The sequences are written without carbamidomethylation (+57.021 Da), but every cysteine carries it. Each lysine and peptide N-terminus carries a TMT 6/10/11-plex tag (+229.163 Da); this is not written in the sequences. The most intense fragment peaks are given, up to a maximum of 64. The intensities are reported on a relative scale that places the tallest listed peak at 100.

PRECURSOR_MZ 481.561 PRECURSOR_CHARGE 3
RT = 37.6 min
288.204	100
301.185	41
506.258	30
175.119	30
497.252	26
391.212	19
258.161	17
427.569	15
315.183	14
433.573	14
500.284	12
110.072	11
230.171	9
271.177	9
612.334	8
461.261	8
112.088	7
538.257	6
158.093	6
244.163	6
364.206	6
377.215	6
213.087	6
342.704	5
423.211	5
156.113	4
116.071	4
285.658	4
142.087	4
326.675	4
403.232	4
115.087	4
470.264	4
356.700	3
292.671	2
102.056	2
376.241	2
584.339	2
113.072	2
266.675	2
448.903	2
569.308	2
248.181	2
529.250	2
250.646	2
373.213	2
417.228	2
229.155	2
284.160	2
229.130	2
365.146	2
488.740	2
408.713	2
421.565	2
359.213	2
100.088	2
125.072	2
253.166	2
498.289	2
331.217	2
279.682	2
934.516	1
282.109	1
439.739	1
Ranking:
#1 ERNM[Oxidation]S[Phospho]PDLR | 0.99
PTMs: oxidation on M4 and phosphorylation on S5 | Chemical formula: C52[13C]4H97N17[15N]O22PS | Explained intensity: 48% | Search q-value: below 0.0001 | Protein: Gamma-adducin (Add3, Q9QYB5) | Residues: 38-46 | Protein's organism: Mus musculus | Neutral mass: 1441.661 Da
Assignments: 175.119 [y1] | 288.204 [y2] | 403.232 [y3] | 500.284 [y4] | 250.646 [y4^2+] | 359.213 [b1] | 258.161 [b2^2+] | 315.183 [b3^2+] | 158.093 [y1-NH3] | 271.177 [y2-NH3] | 569.308 [y5-H3PO4] | 498.289 [b2-NH3] | 612.334 [b3-NH3] | 423.211 [b5-H3PO4^2+] | 529.250 [b7-H3PO4^2+] | 331.217 [a1] | 448.903 [precursor-H3PO4^3+] | 213.087 [int(PD)] | 102.056 [imm E] | 112.088 [imm R-NH3] | 230.171 [cleaved tag]

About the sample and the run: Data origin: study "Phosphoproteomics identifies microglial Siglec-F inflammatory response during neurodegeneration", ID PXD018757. Sample organism: Mus musculus. Sample conditions: method: TMT labelled, phosphopeptide enrichment, LC-MS/MS. Peptides were produced with trypsin as the protease. The peptide ions were fragmented by HCD.